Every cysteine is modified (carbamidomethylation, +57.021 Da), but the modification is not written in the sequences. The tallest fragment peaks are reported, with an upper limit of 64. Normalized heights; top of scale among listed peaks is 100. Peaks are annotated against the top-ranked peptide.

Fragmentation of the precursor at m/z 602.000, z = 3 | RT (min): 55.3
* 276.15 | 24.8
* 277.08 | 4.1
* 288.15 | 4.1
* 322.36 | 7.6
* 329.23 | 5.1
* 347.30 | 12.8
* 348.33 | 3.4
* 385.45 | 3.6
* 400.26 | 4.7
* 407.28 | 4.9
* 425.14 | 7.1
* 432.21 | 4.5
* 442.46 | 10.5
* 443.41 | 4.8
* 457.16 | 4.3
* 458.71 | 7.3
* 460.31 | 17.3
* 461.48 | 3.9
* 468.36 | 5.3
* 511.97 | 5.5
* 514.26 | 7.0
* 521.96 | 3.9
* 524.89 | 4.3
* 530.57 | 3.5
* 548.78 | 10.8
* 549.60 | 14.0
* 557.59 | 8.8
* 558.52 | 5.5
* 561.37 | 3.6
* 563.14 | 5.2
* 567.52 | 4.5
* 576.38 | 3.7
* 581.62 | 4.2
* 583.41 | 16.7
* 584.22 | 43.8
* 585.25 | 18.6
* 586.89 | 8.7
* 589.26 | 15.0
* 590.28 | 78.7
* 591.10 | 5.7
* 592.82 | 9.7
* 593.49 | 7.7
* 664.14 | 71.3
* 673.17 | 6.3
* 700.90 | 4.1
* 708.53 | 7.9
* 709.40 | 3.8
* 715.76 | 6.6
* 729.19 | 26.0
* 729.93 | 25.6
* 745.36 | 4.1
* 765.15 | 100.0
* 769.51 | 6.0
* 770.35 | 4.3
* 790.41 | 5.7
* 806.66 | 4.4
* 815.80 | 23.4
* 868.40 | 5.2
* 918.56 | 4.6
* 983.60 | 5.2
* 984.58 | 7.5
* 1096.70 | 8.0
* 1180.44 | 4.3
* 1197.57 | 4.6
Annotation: 276.15: y2, 347.30: y3, 460.31: y4, 708.53: y6, 583.41: b6, 769.51: b8, 385.45: b8²⁺, 983.60: b10, 1096.70: b11, 548.78: b11²⁺, 765.15: b15²⁺, 815.80: b16²⁺, 329.23: y3-H2O, 918.56: y8-H2O, 590.28: b12-H2O²⁺, 664.14: b13-H2O²⁺, 461.48: y4 isotope, 709.40: y6 isotope
Peptide matches: {"VPTADVSVVDLTFIATR": "99%"}
Mods: none | Bond coverage: 8 of 16 | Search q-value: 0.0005 | Observed mass: 1802.978 Da

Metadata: The biological material was derived from Trypanosoma brucei. The study characterises the Trypanosoma brucei ER-associated mRNA-binding protein ERBP1. Proteins co-purifying with TAP-tagged ERBP1 from bloodstream-form cells were identified by LC-MS in three independent experiments, with TAP-GFP cell lines as control. Conditions of this sample: material: bloodstream-form cells, affinity-purified protein complexes; extract: tandem affinity purification eluate. Digestion: trypsin. Mass spectrometer LTQ Orbitrap, fragmentation CID. Fragment m/z values are accurate only to about 0.5.